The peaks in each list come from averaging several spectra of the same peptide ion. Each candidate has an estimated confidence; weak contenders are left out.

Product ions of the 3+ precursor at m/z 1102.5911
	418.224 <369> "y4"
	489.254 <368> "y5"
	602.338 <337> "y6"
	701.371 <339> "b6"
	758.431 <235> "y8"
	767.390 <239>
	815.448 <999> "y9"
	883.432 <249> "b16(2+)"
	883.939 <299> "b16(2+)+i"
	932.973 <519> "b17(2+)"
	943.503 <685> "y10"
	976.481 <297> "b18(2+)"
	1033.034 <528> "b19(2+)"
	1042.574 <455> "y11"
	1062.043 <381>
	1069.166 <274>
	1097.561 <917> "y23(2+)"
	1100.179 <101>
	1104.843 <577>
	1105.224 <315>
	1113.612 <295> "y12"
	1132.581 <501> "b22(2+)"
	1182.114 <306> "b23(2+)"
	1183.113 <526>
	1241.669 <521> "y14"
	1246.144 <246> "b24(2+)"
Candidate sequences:
  KLTDKDPNVTVNPDEVVSLGAAVQGGVLAGDVK	strong
Chemical formula: C143H241N39O50
Bonds covered: 14 of 32
Residues whose order the peaks leave open: K1-D6, P7-T10, V11-V16, G20-A21, G26-V27, G30-K33

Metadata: The sample was obtained from Zea mays. The experiment used CID for fragmentation.